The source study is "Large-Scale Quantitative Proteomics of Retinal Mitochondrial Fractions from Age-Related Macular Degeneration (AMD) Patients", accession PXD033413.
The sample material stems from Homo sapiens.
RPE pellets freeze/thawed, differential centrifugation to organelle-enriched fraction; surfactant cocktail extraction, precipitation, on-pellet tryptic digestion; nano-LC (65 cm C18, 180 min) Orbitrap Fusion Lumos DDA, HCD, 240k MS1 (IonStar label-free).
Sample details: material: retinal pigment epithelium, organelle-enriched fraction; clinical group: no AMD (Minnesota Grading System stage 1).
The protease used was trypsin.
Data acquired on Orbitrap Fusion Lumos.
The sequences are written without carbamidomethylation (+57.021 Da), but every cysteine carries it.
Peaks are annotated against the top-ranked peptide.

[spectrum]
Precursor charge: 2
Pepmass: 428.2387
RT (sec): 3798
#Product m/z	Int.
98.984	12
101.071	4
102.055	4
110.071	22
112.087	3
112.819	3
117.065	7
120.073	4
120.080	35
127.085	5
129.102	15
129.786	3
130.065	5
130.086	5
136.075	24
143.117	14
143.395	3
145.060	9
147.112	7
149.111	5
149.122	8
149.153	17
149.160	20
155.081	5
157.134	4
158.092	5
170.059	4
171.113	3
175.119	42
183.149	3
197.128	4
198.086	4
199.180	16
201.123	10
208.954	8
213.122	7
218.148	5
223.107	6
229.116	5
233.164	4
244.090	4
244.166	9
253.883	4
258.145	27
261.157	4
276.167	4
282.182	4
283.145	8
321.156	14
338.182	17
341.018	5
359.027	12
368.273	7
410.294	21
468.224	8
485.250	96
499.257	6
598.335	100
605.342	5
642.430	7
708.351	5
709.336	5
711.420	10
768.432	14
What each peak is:
  175.12 y1+ +R
  338.18 y2+ +Y
  485.25 y3+ +F
  598.34 y4+ +I
  711.42 y5+ +L
  768.43 y6+ +G
  145.06 b2+ +SG
  258.15 b3+ +L
  158.09 y1-NH3+
  321.16 y2-NH3+
  468.22 y3-NH3+
  117.07 a2+
  143.12 int. GL-CO
  171.11 int. GL
  233.16 int. IF-CO
  261.16 int. IF
  112.09 immonium R-NH3
  120.08 immonium F
  136.08 immonium Y
Sequence: SGLIFYR, probability 99%
PTMs: none
Error: -2.6 ppm
Matched intensity: 57%
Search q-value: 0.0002
Organism: Homo sapiens
Observed mass: 854.463 Da